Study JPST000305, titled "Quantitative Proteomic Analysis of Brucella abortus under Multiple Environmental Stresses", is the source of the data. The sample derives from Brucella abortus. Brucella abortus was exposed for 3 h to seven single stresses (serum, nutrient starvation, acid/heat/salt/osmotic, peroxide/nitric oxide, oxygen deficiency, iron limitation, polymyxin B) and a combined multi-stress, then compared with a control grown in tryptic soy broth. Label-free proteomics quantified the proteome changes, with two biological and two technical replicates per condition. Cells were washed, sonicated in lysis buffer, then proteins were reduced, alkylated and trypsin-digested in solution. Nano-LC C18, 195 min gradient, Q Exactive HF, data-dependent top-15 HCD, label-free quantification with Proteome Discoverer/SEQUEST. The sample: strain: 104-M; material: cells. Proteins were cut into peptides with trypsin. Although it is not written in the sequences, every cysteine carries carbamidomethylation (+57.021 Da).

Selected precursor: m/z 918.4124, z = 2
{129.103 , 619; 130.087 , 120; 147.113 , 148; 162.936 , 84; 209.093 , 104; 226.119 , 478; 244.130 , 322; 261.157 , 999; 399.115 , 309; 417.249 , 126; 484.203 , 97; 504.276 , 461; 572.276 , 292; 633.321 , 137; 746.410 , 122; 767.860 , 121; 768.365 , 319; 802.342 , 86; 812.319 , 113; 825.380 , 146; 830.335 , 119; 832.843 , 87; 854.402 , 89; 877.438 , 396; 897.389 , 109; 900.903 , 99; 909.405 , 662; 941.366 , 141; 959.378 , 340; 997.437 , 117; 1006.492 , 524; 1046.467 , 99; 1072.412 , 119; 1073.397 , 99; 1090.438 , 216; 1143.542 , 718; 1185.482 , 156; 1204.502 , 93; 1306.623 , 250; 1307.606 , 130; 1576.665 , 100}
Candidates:
#1 EGN(deam)DLYHEMIESGVNK 0.98
Modifications: deamidation on N3
Calculated monoisotopic mass: 1834.8043 Da
Precursor error: +3.2 ppm
Explained intensity: 77%
Species: Brucella abortus
Residues whose order the peaks leave open: E1-G2, D4-L5, G13-V14
Ion assignments: 147.113 y(1) +K; 261.157 y(2) +N; 417.249 y(4) +GV; 504.276 y(5) +S; 633.321 y(6) +E; 746.410 y(7) +I; 877.438 y(8) +M; 1006.492 y(9) +E; 1143.542 y(10) +H; 572.276 y(10)^2; 1306.623 y(11) +Y; 767.860 y(13)^2 +DL; 825.380 y(14)^2 +N(deam); 830.335 b(7); 959.378 b(8) +E; 129.103 y(1)-H2O; 130.087 y(1)-NH3; 244.130 y(2)-NH3; 399.115 b(4)-H2O; 812.319 b(7)-H2O; 941.366 b(8)-H2O; 1072.412 b(9)-H2O; 1073.397 b(9)-NH3; 1185.482 b(10)-H2O; 802.342 a(7); 909.405 precursor-H2O^2